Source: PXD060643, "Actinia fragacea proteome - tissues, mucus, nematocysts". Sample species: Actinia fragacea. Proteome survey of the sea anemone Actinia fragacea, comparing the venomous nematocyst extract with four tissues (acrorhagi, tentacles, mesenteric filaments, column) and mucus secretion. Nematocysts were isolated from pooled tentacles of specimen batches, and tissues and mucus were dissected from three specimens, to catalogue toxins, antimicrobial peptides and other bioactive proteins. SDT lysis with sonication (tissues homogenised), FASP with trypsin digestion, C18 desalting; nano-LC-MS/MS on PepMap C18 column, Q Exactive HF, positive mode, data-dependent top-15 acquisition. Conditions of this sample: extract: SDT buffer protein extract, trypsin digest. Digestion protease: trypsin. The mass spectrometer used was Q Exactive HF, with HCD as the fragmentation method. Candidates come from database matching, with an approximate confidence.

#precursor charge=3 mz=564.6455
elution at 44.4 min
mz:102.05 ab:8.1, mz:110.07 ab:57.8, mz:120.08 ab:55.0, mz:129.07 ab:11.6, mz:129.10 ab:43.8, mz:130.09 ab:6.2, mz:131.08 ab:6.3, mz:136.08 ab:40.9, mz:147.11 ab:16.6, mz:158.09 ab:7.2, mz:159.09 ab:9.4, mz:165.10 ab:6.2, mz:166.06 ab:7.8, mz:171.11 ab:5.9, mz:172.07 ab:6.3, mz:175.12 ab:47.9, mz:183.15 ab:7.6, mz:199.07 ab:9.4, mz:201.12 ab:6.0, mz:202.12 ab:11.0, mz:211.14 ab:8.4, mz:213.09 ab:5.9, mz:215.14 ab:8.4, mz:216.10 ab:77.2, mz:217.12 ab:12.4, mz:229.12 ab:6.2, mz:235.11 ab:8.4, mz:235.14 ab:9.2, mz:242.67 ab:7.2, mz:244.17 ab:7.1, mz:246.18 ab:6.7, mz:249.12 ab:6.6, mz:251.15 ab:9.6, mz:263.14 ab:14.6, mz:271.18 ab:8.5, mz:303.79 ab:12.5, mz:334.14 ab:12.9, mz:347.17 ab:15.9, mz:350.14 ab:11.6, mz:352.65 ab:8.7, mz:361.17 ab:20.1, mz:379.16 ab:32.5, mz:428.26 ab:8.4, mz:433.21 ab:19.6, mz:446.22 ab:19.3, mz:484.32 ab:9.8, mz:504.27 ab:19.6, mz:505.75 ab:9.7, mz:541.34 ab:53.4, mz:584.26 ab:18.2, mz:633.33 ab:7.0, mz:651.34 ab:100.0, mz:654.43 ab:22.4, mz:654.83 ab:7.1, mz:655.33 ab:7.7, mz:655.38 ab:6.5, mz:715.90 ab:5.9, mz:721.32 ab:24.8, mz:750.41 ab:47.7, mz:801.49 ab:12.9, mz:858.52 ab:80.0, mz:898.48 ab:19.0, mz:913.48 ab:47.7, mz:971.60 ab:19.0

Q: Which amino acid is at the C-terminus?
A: Arginine (R)

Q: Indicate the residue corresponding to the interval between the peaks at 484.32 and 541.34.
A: The interval measures 57.02 and matches glycine (G), residue mass 57.02.

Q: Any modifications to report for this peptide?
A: No modifications to list.

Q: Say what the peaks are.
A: {"immonium H": 110.07, "immonium F": 120.08, "y(1)-NH3": 158.09, "internal-LG": 171.11, "y(1)": 175.12, "internal-PD": 213.09, "y(4)++": 242.67, "internal-HL": 251.15, "y(5)++": 271.18, "internal-PDH": 350.14, "b(6)-NH3++": 352.65, "b(6)++": 361.17, "b(8)++": 446.22, "y(4)": 484.32, "y(5)": 541.34, "b(5)": 584.26, "y(6)": 654.43, "y(13)-H2O++": 715.90, "b(6)": 721.32, "y(7)": 801.49, "y(8)": 858.52, "y(9)": 971.60}

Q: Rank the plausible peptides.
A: KDQPDHLGFLGPVIR, near certain, 99%
Apparently also in the isolation window: TNYVFTIDR (2+), giving b(2) 216.10, b(3) 379.16, y(4) 504.27, y(5) 651.34, y(6) 750.41, y(7) 913.48